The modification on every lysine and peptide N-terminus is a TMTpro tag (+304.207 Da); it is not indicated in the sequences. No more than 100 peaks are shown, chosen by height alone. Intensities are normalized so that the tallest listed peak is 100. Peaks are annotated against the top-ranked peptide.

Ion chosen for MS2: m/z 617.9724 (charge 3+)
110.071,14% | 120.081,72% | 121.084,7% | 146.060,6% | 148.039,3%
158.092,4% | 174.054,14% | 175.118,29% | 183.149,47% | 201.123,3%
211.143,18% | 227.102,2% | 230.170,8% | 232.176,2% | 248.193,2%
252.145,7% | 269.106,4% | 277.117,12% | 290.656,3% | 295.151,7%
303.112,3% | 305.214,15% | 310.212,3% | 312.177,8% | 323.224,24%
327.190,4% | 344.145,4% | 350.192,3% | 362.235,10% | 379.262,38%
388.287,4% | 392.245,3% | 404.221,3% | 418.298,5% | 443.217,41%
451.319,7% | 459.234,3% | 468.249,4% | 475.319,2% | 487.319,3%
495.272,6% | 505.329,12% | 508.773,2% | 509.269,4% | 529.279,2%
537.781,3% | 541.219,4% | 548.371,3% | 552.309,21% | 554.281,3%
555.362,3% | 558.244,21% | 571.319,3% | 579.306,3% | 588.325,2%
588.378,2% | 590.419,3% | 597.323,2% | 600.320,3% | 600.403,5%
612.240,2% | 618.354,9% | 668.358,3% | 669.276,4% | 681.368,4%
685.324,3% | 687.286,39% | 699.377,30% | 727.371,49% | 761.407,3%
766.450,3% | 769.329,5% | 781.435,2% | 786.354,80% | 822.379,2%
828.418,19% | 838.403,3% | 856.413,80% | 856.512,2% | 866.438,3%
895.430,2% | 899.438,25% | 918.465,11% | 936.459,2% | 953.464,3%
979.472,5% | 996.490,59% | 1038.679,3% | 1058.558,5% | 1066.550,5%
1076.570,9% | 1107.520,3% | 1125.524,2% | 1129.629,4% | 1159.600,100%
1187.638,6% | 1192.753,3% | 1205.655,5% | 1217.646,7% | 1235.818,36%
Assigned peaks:
y1 +R	175.118
y2 +H	312.177
y3 +M	443.217
y4 +D	558.244
y5 +E	687.286
y5^2	344.145
y6 +V	786.354
y7 +I	899.438
y8 +P	996.490
y9 +E	1125.524
b1 +G	362.235
b3 +W[Dioxidation]F	727.371
b4 +E	856.413
b5 +P	953.464
b6 +I	1066.550
y1-17	158.092
y2-17	295.151
y4-17	541.219
y5-18	669.276
y6-17	769.329
y8-17	979.472
y9-18	1107.520
b4-18	838.403
a2	552.309
a3	699.377
a4	828.418
int(PI-28)	183.149
int(PI)	211.143
int(EP)	227.102
int(MH)	269.106
int(FE)	277.117
int(PIV)	310.212
int(PIVED)	554.281
int(PIVEDM)	685.324
imm. H	110.071
imm. F	120.081
whole tag	305.214
imm. F M+1	121.084
Interpretation: GW[Dioxidation]FEPIVEDMHR, very likely
Modifications: dioxidation on W2
Molecular formula: C77[13C]7H123N19[15N]2O24S
Theoretical neutral mass: 1850.8946 Da
Precursor mass error: +0.4 ppm
Explained intensity: 64%
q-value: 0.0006
Neutral mass: 1850.895 Da
Order not shown by the fragments: W2-F3

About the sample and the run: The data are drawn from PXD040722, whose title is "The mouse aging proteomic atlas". Species sampled: Mus musculus. Recorded for this sample: strain: C57BL/6J; genotype: wild type; mixed in run: ages 6, 15, 24 and 30 months. Digestion was done with trypsin. Instrument: Orbitrap Fusion Lumos.